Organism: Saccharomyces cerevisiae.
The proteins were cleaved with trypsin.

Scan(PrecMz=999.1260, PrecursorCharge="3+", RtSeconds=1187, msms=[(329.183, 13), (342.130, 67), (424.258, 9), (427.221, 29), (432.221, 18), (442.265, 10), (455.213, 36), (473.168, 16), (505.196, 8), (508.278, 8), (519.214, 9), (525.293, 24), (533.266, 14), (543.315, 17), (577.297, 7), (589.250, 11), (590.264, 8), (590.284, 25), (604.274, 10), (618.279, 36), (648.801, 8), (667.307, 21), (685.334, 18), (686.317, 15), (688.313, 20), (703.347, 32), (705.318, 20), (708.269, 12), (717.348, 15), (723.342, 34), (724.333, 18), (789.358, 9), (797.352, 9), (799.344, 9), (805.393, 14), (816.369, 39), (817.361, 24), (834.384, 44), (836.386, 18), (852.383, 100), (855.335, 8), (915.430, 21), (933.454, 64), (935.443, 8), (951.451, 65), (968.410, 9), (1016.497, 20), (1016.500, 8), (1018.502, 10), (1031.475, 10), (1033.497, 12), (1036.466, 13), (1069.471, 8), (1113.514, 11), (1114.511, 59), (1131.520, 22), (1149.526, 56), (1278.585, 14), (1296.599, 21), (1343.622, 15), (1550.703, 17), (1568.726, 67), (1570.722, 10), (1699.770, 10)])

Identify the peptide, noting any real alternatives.
QVTLTC[Carbamidomethyl]MVTDFMPEDIYVEW[Trp->Kynurenin]TNNGK (confidence 0.90)

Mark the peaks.
329.183  b3
342.130  PED internal
424.258  b4-H2O
432.221  y4
442.265  b4
455.213  PEDI internal
473.168  MPED internal
533.266  y5
543.315  b5
618.279  PEDIY internal
685.334  b6-H2O
686.317  b6-NH3
703.347  b6
717.348  PEDIYV internal
723.342  y6
816.369  b7-H2O
817.361  b7-NH3
834.384  b7
852.383  y7
915.430  b8-H2O
933.454  b8
951.451  y8
1016.497  b9-H2O
1114.511  y9
1131.520  b10-H2O
1149.526  b10
1278.585  b11-H2O
1296.599  b11
1550.703  y13-H2O
1568.726  y13
1699.770  y14

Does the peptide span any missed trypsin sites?
Count: 0.